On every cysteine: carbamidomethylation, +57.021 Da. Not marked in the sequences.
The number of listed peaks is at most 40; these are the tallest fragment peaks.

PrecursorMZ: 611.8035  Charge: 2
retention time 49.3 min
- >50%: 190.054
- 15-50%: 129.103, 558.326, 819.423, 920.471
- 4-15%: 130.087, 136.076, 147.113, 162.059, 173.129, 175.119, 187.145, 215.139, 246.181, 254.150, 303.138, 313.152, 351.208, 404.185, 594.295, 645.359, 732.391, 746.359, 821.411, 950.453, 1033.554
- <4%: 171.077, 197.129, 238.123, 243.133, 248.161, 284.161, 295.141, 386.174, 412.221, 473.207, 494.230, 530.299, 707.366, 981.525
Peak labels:
y1-H2O: 129.10
y1-NH3: 130.09
y1: 147.11
a1: 162.06
int LT-CO: 187.15
b1: 190.05
int LT-H2O: 197.13
int LT: 215.14
y2: 246.18
int PSQ-H2O: 295.14
b2: 303.14
int PSQ: 313.15
b3-H2O: 386.17
b3: 404.19
int PSQV: 412.22
b4-H2O: 473.21
y5: 558.33
y6: 645.36
y7: 732.39
y8: 819.42
y9: 920.47
y10: 1033.55
Putative IDs:
- (ac)-M(ox)LTSSSPSQVK, 0.99
Elemental formula: C50H87N13O20S
Matched intensity: 79%
Backbone bonds with an ion: 8 of 10
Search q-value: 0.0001
Residues whose order the peaks leave open: P7-Q9

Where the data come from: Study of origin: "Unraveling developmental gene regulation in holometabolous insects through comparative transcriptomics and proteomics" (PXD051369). The sample was sourced from Bombyx mori. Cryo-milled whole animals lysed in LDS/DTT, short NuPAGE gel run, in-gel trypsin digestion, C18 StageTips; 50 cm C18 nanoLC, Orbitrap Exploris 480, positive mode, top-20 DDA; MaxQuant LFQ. Sample conditions: material: whole animal; time: pupa, day 3 post-pupation; stage: pupa. Proteins were proteolysed with trypsin. Instrument used: Orbitrap Exploris 480. Fragmentation used: HCD.